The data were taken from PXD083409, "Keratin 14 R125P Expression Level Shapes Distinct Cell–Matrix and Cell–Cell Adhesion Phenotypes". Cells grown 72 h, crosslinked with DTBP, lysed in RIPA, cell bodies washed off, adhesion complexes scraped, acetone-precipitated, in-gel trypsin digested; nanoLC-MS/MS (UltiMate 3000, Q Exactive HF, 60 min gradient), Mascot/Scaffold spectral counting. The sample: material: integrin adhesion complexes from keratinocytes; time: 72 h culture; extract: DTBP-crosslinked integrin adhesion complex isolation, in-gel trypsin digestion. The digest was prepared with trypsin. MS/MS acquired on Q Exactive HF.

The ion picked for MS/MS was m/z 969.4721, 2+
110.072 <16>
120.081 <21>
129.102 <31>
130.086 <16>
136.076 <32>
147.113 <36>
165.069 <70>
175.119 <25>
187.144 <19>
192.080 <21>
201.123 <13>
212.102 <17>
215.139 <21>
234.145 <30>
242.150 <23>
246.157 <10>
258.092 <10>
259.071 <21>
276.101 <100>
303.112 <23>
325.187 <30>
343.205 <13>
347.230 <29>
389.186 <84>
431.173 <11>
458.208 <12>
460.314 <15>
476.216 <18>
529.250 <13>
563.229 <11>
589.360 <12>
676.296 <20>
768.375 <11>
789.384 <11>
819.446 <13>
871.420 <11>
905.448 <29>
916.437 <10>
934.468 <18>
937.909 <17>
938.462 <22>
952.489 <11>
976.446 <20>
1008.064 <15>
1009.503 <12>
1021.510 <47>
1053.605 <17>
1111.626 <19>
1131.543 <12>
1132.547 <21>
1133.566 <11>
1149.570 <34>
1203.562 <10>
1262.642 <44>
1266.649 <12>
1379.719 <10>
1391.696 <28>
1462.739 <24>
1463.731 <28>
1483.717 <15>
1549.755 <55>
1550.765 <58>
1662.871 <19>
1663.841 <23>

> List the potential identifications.
M[+15.9949]QLSAELQSDTEEILSK
Confidence: secure

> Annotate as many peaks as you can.
ion	m/z
y1-H2O	129.102
y1-NH3	130.086
y1	147.113
internal LS	201.123
b2-CH4SO	212.102
y2	234.145
internal QL	242.150
b2-H2O	258.092
b2-NH3	259.071
b2	276.101
b3-CH4SO	325.187
y3	347.230
b3	389.186
b4-H2O	458.208
y4	460.314
b4	476.216
b5-H2O	529.250
y5	589.360
b6	676.296
b7	789.384
y7	819.446
y8	934.468
y9	1021.510
y10-H2O	1131.543
y10-NH3	1132.547
y10	1149.570
y11	1262.642
y12	1391.696
y13	1462.739
y13 isotope	1463.731
y14	1549.755
y14 isotope	1550.765
y15	1662.871

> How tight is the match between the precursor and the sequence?
The calculated m/z comes out at 969.4722, for an error of -0.2 ppm.

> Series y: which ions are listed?
y1, y2, y3, y4, y5, y7, y8, y9, y10, y11, y12, y13, y14 and y15.

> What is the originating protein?
U5 small nuclear ribonucleoprotein 200 kDa helicase (SNRNP200, O75643), residues 1902 to 1918.

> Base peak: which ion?
Identity of m/z 276.101: b2 - the first 2 residues (MQ), charge 1+.